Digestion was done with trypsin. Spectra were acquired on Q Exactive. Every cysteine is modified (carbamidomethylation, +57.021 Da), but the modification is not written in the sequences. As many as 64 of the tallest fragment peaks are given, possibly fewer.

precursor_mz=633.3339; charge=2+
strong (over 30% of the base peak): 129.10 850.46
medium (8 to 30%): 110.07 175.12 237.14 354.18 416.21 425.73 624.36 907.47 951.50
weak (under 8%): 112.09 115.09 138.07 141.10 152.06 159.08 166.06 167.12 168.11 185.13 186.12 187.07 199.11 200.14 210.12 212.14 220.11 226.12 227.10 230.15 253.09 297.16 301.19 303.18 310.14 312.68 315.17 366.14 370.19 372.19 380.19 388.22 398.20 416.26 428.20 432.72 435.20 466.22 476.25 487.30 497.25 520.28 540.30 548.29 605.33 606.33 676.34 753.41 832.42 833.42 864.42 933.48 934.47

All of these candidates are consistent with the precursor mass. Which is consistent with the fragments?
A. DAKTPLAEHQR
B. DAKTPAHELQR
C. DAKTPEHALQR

C, which is DAKTPEHALQR.

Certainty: confident
Marked peaks:
175.12 y1
303.18 y2
416.26 y3
487.30 y4
624.36 y5
312.68 y5(2+)
753.41 y6
850.46 y7
425.73 y7(2+)
951.50 y8
476.25 y8(2+)
540.30 y9(2+)
187.07 b2
315.17 b3
416.21 b4
833.42 y7-NH3
933.48 y8-H2O
934.47 y8-NH3
297.16 b3-H2O
159.08 a2
388.22 a4
185.13 int AL
199.11 int TP
200.14 int AK
212.14 int KT-H2O
227.10 int PE
230.15 int KT
301.19 int AKT
435.20 int PEHA
548.29 int PEHAL
110.07 H immonium
112.09 R-NH3 immonium